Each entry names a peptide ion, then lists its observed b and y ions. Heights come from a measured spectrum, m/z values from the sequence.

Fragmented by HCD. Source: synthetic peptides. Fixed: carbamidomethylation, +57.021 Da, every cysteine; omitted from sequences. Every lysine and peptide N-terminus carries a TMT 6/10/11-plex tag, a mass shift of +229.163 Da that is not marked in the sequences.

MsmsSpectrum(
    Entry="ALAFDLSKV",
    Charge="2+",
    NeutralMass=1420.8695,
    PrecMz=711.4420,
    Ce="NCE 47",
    moz=[301.2073,414.2914,475.3441,485.3285,562.3762,632.3969,675.4603,747.4238,790.4872,860.5079,937.5556,947.5400,1008.5927,1121.6768],
    height=[100,67,13,41,15,9,17,52,5,6,3,2,3,1],
    ion=["b1","b2","y2","b3","y3","b4","y4","b5","y5","b6","y6","b7","y7","y8"]
)

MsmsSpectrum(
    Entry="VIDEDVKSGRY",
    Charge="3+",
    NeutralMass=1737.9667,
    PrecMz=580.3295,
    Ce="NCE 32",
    moz=[182.0812,329.2386,395.2037,420.2505,442.3227,469.7847,482.2358,527.2982,557.3496,591.8195,629.3764,649.3329,672.8924,686.3922,701.4031,705.8749,801.4192,1053.5890],
    height=[6,24,4,3,10,100,7,16,78,76,26,5,9,13,18,25,89,3],
    ion=["y1","b1","y3","y5++","b2","y6++","y4","y7++","b3","y8++","b7++","y9++","b8++","b4","b9++","y10++","b5","y7"]
)

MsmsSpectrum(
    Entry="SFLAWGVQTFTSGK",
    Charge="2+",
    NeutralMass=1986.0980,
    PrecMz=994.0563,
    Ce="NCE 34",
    moz=[317.2022,376.2757,433.2972,464.2707,520.3292,577.3547,621.3769,648.3918,768.4453,834.4711,869.4930,891.4926,990.5610,997.5516,1096.6200,1118.6196,1153.6415,1219.6672,1339.7208,1410.7579],
    height=[30,21,29,46,30,69,34,100,15,26,21,25,22,24,7,8,33,4,15,8],
    ion=["b1","y1","y2","b2","y3","b3","y4","b4","y5","b5","y6","b6","b7","y7","y8","b8","y9","b9","y10","y11"]
)

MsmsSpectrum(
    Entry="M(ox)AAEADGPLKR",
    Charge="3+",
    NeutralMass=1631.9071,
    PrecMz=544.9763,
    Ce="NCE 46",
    moz=[175.1190,371.7605,377.2056,400.2712,448.2427,457.7847,493.3032,519.2798,532.3768,557.8245,593.3431,628.8616,648.3224,742.5137,799.5352,834.3865,914.5621,985.5992,1114.6418,1185.6790],
    height=[22,3,3,100,3,1,6,3,1,2,7,15,4,1,13,1,3,3,2,2],
    ion=["y1","y4++","b1","y5++","b2","y6++","y7++","b3","y2","y8++","y9++","y10++","b4","y4","y5","b6","y6","y7","y8","y9"]
)

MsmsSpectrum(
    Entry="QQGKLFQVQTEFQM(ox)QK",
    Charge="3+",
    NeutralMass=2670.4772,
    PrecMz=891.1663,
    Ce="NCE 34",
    moz=[120.0811,326.1885,358.2288,376.2757,390.2178,450.7870,463.7520,486.2874,504.3343,507.3290,543.3088,580.8632,644.8925,651.3697,694.4268,758.4560,779.4283,808.9799,873.5012,900.5667,926.4967,947.0353,1011.0646,1013.6508,1055.5393,1084.5824,1093.6058,1156.5870,1160.7192,1284.6455,1288.7778,1383.7140,1387.8462],
    height=[4,1,23,38,1,17,2,10,27,24,3,43,100,12,49,52,7,20,41,6,8,12,11,5,4,1,8,5,4,3,5,3,2],
    ion=["imm(F)","y3++","b1","y1","y4++","b4++","y5++","b2","y2","b5++","b3","b6++","b7++","y3","b8++","b9++","y4","b10++","b11++","b4","y5","b12++","b13++","b5","y6","b14++","y14++","y7","b6","y8","b7","y9","b8"]
)

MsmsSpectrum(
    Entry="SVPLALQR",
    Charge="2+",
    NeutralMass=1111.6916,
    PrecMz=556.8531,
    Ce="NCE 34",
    moz=[175.1190,303.1775,317.2022,416.2707,487.2987,626.4075,697.4446,796.5040,810.5287,938.5872],
    height=[39,3,26,45,2,20,100,12,26,14],
    ion=["y1","y2","b1","b2","y4","b4","b5","y7","b6","b7"]
)

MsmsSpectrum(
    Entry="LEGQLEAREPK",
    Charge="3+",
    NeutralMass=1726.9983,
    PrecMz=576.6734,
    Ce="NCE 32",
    moz=[237.1679,343.2543,376.2757,415.2583,472.2969,473.3285,529.3184,563.8245,602.3711,628.3458,628.8616,657.3769,693.3829,770.4610,899.5035,970.5406],
    height=[2,6,6,100,6,32,3,11,10,11,17,14,13,11,38,3],
    ion=["y2++","b1","y1","y5++","b2","y2","b3","b8++","y3","b9++","y9++","b4","y10++","b5","b6","b7"]
)